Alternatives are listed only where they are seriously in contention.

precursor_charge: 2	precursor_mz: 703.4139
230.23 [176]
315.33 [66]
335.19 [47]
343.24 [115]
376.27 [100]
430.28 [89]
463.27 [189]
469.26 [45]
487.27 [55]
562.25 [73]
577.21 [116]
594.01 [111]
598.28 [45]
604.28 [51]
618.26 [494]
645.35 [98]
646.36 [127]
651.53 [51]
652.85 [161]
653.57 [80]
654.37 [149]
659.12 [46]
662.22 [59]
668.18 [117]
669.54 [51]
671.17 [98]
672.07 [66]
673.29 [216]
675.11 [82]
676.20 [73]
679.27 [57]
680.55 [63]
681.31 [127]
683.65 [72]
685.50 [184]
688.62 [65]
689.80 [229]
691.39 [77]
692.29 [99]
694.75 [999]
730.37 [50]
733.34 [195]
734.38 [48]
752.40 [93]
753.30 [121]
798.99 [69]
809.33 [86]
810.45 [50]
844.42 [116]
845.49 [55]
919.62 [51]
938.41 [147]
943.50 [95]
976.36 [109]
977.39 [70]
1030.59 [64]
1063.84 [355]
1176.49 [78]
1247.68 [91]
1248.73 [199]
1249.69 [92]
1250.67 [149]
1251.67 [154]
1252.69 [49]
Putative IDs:
* [+229.1629]-LSGWGNVSK[+229.1629] - very strong
Calculated monoisotopic mass: 1404.8131 Da | Organism: Homo sapiens
Labelled peaks: a1 = 315.33; b1 = 343.24; y1 = 376.27; b2 = 430.28; y2 = 463.27; b3-H2O = 469.26; b3 = 487.27; y3 = 562.25; a4 = 645.35; b4 = 673.29; precursor-H2O^2 = 694.75; b5 = 730.37; y5 = 733.34; y5 iso1 = 734.38; b6 = 844.42; b6 iso1 = 845.49; y6 = 919.62; b7 = 943.50; b8 = 1030.59

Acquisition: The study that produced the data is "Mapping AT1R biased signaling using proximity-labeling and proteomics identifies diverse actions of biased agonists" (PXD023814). Origin (species): Homo sapiens. Sample details: material: cells (streptavidin-enriched proximity-labeled proteins); genotype: doxycycline-inducible AT1R-APEX overexpression; extract: biotin-streptavidin enrichment; method: TMT multiplexed labeling, Orbitrap. Peptides were produced with trypsin as the protease. Fragmentation by CID. Low-resolution MS/MS; allow 0.5 m/z on fragment masses.